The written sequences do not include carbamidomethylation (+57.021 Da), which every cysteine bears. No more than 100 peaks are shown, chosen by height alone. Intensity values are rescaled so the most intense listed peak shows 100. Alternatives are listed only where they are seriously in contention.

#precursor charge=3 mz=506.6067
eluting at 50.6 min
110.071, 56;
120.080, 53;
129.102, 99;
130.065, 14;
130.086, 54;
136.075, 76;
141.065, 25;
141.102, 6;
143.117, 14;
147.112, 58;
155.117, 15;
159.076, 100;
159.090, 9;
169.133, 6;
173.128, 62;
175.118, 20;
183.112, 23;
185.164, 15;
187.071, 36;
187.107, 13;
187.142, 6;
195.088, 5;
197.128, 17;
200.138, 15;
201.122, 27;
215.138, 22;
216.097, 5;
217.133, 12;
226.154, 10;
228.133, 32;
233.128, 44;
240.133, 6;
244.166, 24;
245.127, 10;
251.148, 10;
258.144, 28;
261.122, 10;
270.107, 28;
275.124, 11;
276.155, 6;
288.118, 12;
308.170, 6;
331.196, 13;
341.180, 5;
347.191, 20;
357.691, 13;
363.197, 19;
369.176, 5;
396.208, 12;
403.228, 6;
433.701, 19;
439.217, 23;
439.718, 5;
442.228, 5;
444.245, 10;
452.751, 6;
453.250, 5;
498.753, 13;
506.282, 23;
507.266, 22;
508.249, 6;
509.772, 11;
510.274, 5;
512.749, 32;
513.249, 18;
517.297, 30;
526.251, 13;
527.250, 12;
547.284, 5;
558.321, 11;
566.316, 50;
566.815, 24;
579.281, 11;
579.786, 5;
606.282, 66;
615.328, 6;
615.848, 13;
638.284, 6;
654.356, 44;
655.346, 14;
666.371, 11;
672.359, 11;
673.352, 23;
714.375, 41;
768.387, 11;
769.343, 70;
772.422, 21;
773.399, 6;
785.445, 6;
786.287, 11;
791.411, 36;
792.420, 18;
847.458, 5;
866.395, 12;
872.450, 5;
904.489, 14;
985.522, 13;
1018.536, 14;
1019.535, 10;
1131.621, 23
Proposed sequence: DATVLNIHHGIAEK
Confidence in the match: 99%
Modified residues: none
Elemental formula: C66H108N20O21
Calculated mass: 1516.7998 Da
Share of listed intensity explained: 41%
From protein: Uncharacterized protein (MEDL_27733, A0A8S3S6K8)
Order not shown by the fragments: D1-A2, G10-I11
Fragment matches: 110.071 is imm H, 129.102 is y1-H2O, 130.086 is y1-NH3, 147.112 is y1, 159.076 is a2, 187.071 is b2, 258.144 is y2-H2O, 270.107 is b3-H2O, 276.155 is y2, 288.118 is b3, 308.170 is internal HGI, 347.191 is y3, 369.176 is b4-H2O, 396.208 is y7^2, 444.245 is y8-NH3^2, 452.751 is y8^2, 453.250 is y8^2 isotope, 509.772 is y9^2, 510.274 is y9^2 isotope, 517.297 is y5, 566.316 is y10^2, 566.815 is y10^2 isotope, 615.848 is y11^2, 654.356 is y6, 666.371 is y12^2, 773.399 is y7-H2O, 791.411 is y7, 792.420 is y7 isotope, 904.489 is y8, 1018.536 is y9, 1019.535 is y9 isotope, 1131.621 is y10

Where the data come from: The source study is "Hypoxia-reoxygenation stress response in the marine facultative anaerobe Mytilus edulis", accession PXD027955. Organism: Mytilus edulis. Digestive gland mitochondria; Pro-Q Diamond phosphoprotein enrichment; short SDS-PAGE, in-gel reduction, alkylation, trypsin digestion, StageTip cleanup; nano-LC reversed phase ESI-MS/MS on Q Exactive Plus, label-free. Recorded for this sample: material: digestive gland mitochondria; extract: phosphoprotein enrichment; treatment: normoxic control. Digested with trypsin.